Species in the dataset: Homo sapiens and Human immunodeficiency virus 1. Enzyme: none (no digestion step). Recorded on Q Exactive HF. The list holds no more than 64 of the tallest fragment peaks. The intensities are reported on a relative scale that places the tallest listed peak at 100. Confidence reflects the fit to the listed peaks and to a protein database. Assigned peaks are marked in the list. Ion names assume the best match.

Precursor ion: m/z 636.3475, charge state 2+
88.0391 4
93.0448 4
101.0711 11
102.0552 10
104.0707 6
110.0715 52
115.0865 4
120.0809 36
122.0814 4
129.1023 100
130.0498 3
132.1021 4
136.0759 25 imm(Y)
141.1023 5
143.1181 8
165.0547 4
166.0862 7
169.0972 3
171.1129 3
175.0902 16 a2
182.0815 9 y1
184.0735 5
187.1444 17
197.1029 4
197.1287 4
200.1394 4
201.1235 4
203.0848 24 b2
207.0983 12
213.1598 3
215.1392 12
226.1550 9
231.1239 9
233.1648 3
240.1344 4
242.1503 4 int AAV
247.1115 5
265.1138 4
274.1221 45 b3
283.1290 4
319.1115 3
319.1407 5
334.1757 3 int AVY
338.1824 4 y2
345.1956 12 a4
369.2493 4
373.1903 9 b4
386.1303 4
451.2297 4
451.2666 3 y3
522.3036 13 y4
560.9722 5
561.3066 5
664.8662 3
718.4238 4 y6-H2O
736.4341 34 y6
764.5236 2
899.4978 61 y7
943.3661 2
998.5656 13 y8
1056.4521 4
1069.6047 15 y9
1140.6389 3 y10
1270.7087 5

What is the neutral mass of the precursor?
It comes to 1270.680 Da, via (m/z − 1.00728) × 2.

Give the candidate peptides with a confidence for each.
MAAVYTIALRY (prob. 0.99)